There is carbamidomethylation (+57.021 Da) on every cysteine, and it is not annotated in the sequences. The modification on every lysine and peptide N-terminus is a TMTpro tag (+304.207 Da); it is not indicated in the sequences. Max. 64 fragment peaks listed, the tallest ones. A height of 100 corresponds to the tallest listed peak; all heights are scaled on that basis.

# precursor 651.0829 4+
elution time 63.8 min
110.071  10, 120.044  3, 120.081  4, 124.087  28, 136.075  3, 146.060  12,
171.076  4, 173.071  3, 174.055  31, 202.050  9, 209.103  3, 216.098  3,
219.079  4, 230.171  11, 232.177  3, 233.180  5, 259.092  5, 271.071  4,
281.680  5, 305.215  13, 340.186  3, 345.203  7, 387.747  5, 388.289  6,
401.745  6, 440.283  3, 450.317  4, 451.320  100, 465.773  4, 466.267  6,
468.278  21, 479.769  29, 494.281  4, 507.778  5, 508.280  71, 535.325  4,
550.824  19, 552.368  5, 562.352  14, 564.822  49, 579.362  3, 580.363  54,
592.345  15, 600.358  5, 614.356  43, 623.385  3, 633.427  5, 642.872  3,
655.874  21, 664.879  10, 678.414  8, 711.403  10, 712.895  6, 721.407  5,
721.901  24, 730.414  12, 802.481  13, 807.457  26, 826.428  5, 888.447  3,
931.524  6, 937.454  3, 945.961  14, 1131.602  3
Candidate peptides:
* YPIEHGIITNW(+31.99)DDMEK [85%]
* another sequence or form [15%]
Mass error: -2.0 ppm | Bond coverage: 10 of 15 | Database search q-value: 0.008 | Residues the ladder does not order: P2-I3, H5-I8, W11-D12
Identified fragments: 451.320 [y1], 580.363 [y2], 711.403 [y3], 826.428 [y4], 468.278 [b1], 678.414 [b3], 807.457 [b4], 614.356 [b8^2+], 664.879 [b9^2+], 721.901 [b10^2+], 888.447 [b12^2+], 945.961 [b13^2+], 562.352 [y2-H2O], 281.680 [y2-H2O^2+], 655.874 [b9-H2O^2+], 712.895 [b10-H2O^2+], 937.454 [b13-NH3^2+], 440.283 [a1], 216.098 [internal TN], 340.186 [internal PIE], 110.071 [immonium H], 136.075 [immonium Y], 305.215 [whole tag]

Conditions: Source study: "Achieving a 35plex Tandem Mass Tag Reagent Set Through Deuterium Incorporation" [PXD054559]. Organism(s): Homo sapiens. Experimental condition: material: cells. Enzymatic digestion was performed using trypsin. Acquired with HCD fragmentation.